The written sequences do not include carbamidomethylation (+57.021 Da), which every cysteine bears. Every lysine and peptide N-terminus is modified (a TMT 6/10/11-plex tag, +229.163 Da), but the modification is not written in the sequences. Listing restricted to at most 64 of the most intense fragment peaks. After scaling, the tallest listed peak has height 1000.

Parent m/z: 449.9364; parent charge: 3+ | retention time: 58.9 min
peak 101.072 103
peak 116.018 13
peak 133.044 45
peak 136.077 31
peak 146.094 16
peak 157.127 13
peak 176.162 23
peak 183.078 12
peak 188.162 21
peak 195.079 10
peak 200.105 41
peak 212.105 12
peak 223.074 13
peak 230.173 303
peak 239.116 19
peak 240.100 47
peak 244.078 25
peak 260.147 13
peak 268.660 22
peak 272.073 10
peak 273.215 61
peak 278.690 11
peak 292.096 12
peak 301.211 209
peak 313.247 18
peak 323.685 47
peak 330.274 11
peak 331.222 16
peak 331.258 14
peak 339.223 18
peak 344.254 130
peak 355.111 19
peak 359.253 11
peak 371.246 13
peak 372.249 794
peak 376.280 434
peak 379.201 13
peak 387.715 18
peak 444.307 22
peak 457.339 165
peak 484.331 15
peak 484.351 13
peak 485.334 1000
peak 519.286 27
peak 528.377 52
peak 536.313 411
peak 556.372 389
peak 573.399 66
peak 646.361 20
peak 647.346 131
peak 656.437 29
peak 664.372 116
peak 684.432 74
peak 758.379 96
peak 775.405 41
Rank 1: AALAQQCK, probability 99%
Molecular formula: C52[13C]8H104N14[15N]2O16S | Precursor mass error: +9.5 ppm | Bonds covered: 7 of 7 | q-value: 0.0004 | From protein: Uroporphyrinogen decarboxylase (URO-D) domain-containing protein (Dhaf_0721, B8FVZ9) | Protein positions: 167-174 | Protein's organism: Desulfitobacterium hafniense | Order not fixed by the main ion series: none
Identified fragments:
peak 101.072 103 <imm Q>
peak 116.018 13 <unknown>
peak 133.044 45 <imm C(cam)>
peak 136.077 31 <unknown>
peak 146.094 16 <unknown>
peak 157.127 13 <unknown>
peak 176.162 23 <unknown>
peak 183.078 12 <unknown>
peak 188.162 21 <unknown>
peak 195.079 10 <unknown>
peak 200.105 41 <int(AQ)>
peak 212.105 12 <unknown>
peak 223.074 13 <unknown>
peak 230.173 303 <cleaved tag>
peak 239.116 19 <unknown>
peak 240.100 47 <unknown>
peak 244.078 25 <unknown>
peak 260.147 13 <y2-NH3 2+>
peak 268.660 22 <y2 2+>
peak 272.073 10 <unknown>
peak 273.215 61 <a1>
peak 278.690 11 <unknown>
peak 292.096 12 <unknown>
peak 301.211 209 <b1>
peak 313.247 18 <unknown>
peak 323.685 47 <unknown>
peak 330.274 11 <unknown>
peak 331.222 16 <unknown>
peak 331.258 14 <unknown>
peak 339.223 18 <unknown>
peak 344.254 130 <a2>
peak 355.111 19 <unknown>
peak 359.253 11 <y1-NH3>
peak 371.246 13 <unknown>
peak 372.249 794 <b2>
peak 376.280 434 <y1>
peak 379.201 13 <unknown>
peak 387.715 18 <unknown>
peak 444.307 22 <unknown>
peak 457.339 165 <a3>
peak 484.331 15 <unknown>
peak 484.351 13 <unknown>
peak 485.334 1000 <b3>
peak 519.286 27 <y2-NH3>
peak 528.377 52 <a4>
peak 536.313 411 <y2>
peak 556.372 389 <b4>
peak 573.399 66 <unknown>
peak 646.361 20 <y3-H2O>
peak 647.346 131 <y3-NH3>
peak 656.437 29 <a5>
peak 664.372 116 <y3>
peak 684.432 74 <b5>
peak 758.379 96 <unknown>
peak 775.405 41 <y4-NH3>

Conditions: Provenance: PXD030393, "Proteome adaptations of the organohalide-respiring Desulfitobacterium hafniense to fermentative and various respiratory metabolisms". The sample under study is from Desulfitobacterium hafniense DCB-2. Conditions of this sample: strain: DCB-2; material: cells; extract: OFF-Gel peptide fraction; fraction: 12. The protein sample was treated with trypsin for digestion. Mass spectrometer Orbitrap Fusion Lumos, fragmentation HCD.